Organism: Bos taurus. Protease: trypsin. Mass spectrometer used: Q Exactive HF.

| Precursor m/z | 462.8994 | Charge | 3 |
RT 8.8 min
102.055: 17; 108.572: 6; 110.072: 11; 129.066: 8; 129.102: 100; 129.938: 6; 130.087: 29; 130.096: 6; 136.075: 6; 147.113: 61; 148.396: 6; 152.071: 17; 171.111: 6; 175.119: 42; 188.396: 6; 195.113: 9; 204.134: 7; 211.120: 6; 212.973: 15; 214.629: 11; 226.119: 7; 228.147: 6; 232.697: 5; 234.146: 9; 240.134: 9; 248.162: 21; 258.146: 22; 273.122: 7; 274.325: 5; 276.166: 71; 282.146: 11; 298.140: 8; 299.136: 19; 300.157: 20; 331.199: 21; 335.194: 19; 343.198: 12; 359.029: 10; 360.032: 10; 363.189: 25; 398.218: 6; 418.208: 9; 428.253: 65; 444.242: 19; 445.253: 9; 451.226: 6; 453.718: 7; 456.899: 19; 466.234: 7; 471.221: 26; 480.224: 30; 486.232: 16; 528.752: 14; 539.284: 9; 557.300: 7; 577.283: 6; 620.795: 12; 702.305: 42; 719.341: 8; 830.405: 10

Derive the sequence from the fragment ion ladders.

Precursor at m/z 462.8994 and 3+, hence neutral mass 1385.676 Da.

Starting from water plus a proton (19.018), the y series reads from the C-terminus:
y1 147.113: +128.095 = K
y2 234.146: +87.033 = S
y3 331.199: +97.053 = P
y4 428.253: +97.054 = P
y5 557.300: +129.047 = E
From the last y ion to the whole peptide (MH+): 829.38 = an unresolved gap

b ladder from the N-terminus, baseline proton = 1.007:
b2 228.147: +227.140 = a gap that may be A + R, or L/I + N, or Q + V (this step gives no order)
b4 486.232: +258.085 = a gap consistent with E + E
b6 702.305: +216.073 = a gap that may be D + T, or E + S (this step gives no order)
b7 830.405: +128.100 = K

That gives (227.140 Da)(258.085 Da)(216.073 Da)KEPPSK; these steps do not settle the rest.

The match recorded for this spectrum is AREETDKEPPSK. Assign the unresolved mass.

227.140 Da is AR, whose residues add up to 227.138.
258.085 Da is EE, whose residues add up to 258.085.
216.073 Da is TD, whose residues add up to 216.075.
Peptide mass: 1385.679 Da (calculated).

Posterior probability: 99%
Annotation: 147.11 -> y(1); 234.15 -> y(2); 331.20 -> y(3); 428.25 -> y(4); 214.63 -> y(4)(2+); 557.30 -> y(5); 343.20 -> y(6)(2+); 228.15 -> b(2); 486.23 -> b(4); 702.31 -> b(6); 830.41 -> b(7); 480.22 -> b(8)(2+); 528.75 -> b(9)(2+); 577.28 -> b(10)(2+); 620.80 -> b(11)(2+); 129.10 -> y(1)-H2O; 130.09 -> y(1)-NH3; 108.57 -> y(2)-H2O(2+); 539.28 -> y(5)-H2O; 211.12 -> b(2)-NH3; 471.22 -> b(8)-H2O(2+); 456.90 -> precursor-H2O(3+); 195.11 -> PP internal; 240.13 -> KE-H2O internal; 258.15 -> KE internal; 282.15 -> PPS internal; 102.06 -> Imm-E